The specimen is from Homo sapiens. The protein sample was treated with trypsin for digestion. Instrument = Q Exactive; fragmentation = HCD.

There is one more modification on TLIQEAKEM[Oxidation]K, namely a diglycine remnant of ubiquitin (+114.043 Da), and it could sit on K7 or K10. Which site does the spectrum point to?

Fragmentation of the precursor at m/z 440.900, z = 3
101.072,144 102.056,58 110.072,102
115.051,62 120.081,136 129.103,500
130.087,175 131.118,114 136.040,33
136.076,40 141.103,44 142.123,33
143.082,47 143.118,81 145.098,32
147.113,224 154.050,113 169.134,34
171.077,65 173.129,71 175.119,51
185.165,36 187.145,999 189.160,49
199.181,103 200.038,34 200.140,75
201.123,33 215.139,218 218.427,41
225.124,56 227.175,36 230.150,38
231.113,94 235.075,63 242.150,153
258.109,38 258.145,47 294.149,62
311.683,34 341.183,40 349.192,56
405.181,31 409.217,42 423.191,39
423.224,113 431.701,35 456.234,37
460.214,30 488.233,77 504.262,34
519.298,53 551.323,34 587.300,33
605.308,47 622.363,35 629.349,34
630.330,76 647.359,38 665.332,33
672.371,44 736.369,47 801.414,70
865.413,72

The residue carrying it is K7: TLIQEAK[GG]EM[Oxidation]K. Ion(s) y1+ at 147.113, y2+ at 294.149 and y3+ at 423.191: match for K7, no match for K10.

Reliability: very strong
Annotation:
187.145	a2+
129.103	y1-H2O+
147.113	y1+
215.139	b2+
130.087	y1-NH3+
101.072	imm Q
488.233	y7-H2O++
865.413	y6+
801.414	y6-CH4SO+
294.149	y2+
102.056	imm E
736.369	y5+
672.371	y5-CH4SO+
423.191	y3+
230.150	y2-CH4SO+
665.332	y4+
405.181	y3-H2O+